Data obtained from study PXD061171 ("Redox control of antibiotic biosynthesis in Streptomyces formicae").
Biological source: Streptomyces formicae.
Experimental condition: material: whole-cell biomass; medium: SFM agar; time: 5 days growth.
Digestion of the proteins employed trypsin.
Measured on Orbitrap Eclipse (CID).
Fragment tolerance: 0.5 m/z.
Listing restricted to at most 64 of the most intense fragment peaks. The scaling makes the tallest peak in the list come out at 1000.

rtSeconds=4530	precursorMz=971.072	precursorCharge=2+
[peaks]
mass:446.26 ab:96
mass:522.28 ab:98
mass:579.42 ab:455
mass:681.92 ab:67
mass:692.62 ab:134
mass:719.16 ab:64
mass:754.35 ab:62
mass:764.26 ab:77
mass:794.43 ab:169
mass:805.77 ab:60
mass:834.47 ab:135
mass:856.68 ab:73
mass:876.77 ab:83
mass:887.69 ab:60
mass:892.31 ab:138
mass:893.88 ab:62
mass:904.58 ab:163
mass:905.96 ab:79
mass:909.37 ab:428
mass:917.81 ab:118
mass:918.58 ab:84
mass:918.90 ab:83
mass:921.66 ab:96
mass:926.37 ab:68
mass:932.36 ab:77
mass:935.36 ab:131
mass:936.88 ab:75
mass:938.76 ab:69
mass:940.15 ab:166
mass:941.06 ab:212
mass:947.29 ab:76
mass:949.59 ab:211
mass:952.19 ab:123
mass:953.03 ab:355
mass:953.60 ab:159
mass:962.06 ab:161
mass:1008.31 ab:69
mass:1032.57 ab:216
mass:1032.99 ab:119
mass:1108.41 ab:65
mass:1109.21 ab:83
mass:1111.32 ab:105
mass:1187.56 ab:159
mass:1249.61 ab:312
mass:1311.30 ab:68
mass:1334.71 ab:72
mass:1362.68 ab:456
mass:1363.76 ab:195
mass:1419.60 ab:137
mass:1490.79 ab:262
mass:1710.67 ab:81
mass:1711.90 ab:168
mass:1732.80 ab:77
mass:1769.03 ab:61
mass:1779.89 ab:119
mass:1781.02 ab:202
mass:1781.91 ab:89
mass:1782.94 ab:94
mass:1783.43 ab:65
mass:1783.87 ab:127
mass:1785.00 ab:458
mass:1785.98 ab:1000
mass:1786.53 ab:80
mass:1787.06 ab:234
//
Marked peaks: 522.28 (y2 +AK[TMTpro]); 579.42 (y3 +G); 834.47 (y6 +AAI); 1032.57 (y8 +VV); 794.43 (b4); 909.37 (b5 +D); 1249.61 (b9); 1362.68 (b10 +I); 681.92 (b10++); 1419.60 (b11 +G); 1490.79 (b12 +A); 892.31 (b5-NH3); 1334.71 (a10); 962.06 (prec-H2O++); 1363.76 (b10 iso1)
Rank 1: [TMTpro]-AFRDDVVAAIGAK[TMTpro]
Chance of being right: 0.99
Molecular formula: C75[13C]14H147N19[15N]4O24
Calculated mass: 1940.1340 Da
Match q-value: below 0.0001
Source protein: Sulfurtransferase (KY5_3789c, A0A291QBE7)
Location: 148-160
Species: Streptomyces formicae
Order not fixed by the main ion series: A1-D4